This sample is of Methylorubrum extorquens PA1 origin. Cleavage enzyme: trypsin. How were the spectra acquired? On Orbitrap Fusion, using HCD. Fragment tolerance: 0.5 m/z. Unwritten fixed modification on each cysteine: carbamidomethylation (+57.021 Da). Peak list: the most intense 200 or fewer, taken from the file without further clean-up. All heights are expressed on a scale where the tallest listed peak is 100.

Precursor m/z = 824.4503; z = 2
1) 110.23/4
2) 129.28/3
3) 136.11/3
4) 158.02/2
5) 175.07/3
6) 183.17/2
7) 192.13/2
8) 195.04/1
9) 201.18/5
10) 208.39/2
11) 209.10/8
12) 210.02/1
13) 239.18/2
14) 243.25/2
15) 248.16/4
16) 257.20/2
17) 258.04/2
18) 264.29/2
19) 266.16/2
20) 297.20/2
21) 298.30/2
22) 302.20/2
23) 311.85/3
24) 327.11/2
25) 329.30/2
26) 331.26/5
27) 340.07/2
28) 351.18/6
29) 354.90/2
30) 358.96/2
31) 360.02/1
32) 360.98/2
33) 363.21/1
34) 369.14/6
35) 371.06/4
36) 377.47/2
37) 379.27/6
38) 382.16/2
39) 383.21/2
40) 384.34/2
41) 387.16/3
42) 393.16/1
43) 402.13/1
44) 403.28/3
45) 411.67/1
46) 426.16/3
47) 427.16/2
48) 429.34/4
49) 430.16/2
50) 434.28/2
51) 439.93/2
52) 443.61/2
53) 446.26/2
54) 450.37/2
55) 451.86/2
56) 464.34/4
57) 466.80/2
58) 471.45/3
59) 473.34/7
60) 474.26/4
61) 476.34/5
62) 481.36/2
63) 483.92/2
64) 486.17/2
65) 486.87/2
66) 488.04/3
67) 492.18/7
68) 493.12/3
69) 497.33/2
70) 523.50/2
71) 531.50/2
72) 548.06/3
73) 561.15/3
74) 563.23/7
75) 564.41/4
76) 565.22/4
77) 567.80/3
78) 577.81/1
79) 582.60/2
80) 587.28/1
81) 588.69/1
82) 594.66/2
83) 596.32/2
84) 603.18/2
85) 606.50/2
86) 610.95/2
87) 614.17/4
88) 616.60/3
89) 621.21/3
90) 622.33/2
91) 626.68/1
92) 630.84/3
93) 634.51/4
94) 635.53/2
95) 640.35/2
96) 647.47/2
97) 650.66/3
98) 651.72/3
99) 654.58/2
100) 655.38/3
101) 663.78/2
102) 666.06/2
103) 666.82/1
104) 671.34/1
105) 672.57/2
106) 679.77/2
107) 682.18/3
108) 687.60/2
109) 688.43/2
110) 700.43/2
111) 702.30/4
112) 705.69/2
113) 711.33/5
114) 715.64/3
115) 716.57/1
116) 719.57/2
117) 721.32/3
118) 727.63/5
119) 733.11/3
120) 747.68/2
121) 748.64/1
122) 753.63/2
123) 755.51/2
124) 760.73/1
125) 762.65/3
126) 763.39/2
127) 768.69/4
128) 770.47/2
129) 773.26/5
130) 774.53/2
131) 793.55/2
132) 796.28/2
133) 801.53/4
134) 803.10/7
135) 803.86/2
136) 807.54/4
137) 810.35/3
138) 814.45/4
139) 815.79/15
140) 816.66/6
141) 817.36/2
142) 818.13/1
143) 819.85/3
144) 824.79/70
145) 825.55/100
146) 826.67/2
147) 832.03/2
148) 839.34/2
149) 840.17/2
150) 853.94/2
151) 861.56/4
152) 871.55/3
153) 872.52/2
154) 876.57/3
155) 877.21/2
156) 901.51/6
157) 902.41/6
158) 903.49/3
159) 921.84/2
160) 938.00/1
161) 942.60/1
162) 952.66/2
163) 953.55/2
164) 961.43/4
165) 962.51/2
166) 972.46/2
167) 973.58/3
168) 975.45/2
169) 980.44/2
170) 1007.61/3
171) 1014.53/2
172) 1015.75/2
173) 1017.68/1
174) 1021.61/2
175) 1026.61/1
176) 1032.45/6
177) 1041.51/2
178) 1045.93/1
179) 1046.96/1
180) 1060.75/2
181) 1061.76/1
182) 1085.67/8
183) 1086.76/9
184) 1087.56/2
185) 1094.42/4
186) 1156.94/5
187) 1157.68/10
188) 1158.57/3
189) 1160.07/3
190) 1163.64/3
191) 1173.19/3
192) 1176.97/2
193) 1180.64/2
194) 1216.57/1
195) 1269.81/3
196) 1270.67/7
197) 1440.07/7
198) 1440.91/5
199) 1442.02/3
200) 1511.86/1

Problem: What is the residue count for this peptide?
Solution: The peptide is 17 residues long.

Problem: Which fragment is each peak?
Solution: precursor-18^2+ at 815.79; b12-18 at 1157.68; b2 at 209.10; y11 at 1085.67; y5 at 473.34; b6 at 563.23; y15 at 1440.07; b5 at 492.18; b4 at 379.27; y9 at 901.51; y8 at 773.26; y15 iso1 at 1440.91; y12 at 1156.94; b3-18 at 248.16; b7 at 634.51; a5 at 464.34; y13 at 1269.81; y1 at 175.07; b5 iso1 at 493.12; y10 at 1014.53; b11 at 1060.75; b3 at 266.16; b7 iso1 at 635.53; b11 iso1 at 1061.76

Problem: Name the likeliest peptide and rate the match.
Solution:
1. HAGLLAAIQGQDAGAVR: near certain

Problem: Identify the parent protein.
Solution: ATP phosphoribosyltransferase regulatory subunit (KEC54_08665, A0AAX3WJA5), residues 194 to 210; the same sequence is also encoded elsewhere (other genes: 1).

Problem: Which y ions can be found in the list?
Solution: y1, y5, y8, y9, y10, y11, y12, y13 and y15.

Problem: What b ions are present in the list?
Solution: b2, b3, b4, b5, b6, b7 and b11.